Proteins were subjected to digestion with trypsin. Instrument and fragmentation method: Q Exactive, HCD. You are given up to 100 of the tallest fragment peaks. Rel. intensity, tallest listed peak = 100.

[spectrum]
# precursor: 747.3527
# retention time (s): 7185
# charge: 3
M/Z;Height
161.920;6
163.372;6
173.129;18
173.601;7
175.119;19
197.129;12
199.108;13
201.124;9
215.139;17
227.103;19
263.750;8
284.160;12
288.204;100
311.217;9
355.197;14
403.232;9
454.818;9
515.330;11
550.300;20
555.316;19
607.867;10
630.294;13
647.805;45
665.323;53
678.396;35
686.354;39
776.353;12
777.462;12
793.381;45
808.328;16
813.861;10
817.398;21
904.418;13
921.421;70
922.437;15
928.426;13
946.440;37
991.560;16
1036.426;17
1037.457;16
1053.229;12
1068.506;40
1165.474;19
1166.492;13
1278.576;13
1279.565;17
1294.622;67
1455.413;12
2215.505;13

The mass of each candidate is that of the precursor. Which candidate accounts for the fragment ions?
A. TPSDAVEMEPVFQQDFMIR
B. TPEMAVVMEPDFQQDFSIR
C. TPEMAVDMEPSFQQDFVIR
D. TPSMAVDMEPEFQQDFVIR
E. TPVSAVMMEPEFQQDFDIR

E fits best. Matched b and y ions: 3 for A, 3 for B, 3 for C, 3 for D and 15 for E.

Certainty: 99%
Assigned peaks: 175.119 y1; 197.129 internal PV; 199.108 b2; 227.103 internal EP; 284.160 internal PVS; 288.204 y2; 355.197 internal PVSA; 403.232 y3; 550.300 y4; 555.316 b6; 630.294 internal PEFQQ; 647.805 y10^2; 665.323 y5; 686.354 b7; 776.353 y6-17; 793.381 y6; 817.398 b8; 904.418 y7-17; 928.426 y15^2; 946.440 b9; 1068.506 y8; 1294.622 y10